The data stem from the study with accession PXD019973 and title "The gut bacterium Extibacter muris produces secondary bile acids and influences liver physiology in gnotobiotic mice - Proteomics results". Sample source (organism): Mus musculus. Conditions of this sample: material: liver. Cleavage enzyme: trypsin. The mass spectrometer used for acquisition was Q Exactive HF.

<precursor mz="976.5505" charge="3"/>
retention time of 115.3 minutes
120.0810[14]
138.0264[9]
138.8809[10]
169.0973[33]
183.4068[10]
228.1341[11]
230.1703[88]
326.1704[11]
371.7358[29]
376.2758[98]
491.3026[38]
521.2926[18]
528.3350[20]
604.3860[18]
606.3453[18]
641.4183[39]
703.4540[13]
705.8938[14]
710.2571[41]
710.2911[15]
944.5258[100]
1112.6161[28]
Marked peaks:
376.2758  y1 +K[TMT6plex]
491.3026  y2 +D
604.3860  y3 +L
703.4540  y4 +V
528.3350  b4
641.4183  b5 +L
944.5258  b8 +TSD
1112.6161  b10 +PA
169.0973  int(PA)
228.1341  int(VQ)
230.1703  intact tag
Peptide: [TMT6plex]-GVAALTSDPAVQAIVLDTASDVLDK[TMT6plex]
P(correct): 90%
Formula: C123[13C]8H221N29[15N]2O43; Calculated monoisotopic mass: 2926.6269 Da; Bonds covered: 8 of 24; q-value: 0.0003; Protein: Talin-1 (Tln1, P26039); Protein positions: 1137-1161; Observed mass: 2926.630 Da; Stretches of unproven order: G1-A4, T6-D8, P9-A10, V11-D21